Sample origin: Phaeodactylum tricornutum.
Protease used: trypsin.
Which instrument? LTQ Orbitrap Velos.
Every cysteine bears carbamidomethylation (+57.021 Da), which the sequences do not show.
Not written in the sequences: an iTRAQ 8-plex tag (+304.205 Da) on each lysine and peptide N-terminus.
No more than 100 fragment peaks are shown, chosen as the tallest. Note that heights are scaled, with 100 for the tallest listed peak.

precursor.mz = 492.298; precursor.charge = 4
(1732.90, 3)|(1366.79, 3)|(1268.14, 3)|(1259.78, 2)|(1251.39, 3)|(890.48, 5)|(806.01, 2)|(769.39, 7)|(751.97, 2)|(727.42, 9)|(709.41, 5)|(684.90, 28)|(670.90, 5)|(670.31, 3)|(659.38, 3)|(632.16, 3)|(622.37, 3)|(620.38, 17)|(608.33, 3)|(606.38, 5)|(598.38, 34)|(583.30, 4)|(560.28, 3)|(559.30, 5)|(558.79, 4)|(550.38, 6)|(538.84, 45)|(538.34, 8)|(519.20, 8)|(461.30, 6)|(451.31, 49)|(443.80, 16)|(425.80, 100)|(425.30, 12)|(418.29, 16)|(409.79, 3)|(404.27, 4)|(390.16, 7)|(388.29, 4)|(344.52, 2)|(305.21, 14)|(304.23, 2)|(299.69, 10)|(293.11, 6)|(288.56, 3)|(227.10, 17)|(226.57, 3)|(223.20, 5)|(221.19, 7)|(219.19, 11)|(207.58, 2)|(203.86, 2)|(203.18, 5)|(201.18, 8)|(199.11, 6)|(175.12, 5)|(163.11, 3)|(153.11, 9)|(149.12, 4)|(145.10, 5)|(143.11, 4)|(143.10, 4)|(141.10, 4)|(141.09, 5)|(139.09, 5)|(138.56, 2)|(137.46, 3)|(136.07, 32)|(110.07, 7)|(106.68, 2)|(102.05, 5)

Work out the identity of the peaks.
b2(2+) at 425.80 | y1 at 451.31 | b4(2+) at 538.84 | y2 at 598.38 | immonium Y at 136.07 | b6(2+) at 684.90 | b5(2+) at 620.38 | int PQ(deam) at 227.10 | b1 at 418.29 | whole tag at 305.21 | y2(2+) at 299.69 | y3 at 727.42 | int PQ(deam)YE at 519.20 | int PQ(deam)Y at 390.16 | int PQ(deam)-CO at 199.11 | int Q(deam)Y at 293.11 | y3-H2O at 709.41 | y4 at 890.48 | immonium E at 102.05 | y6(2+) at 558.79

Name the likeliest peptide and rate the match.
IKPQ(deam)YEFK
Match probability: 98%

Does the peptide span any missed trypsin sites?
None were missed.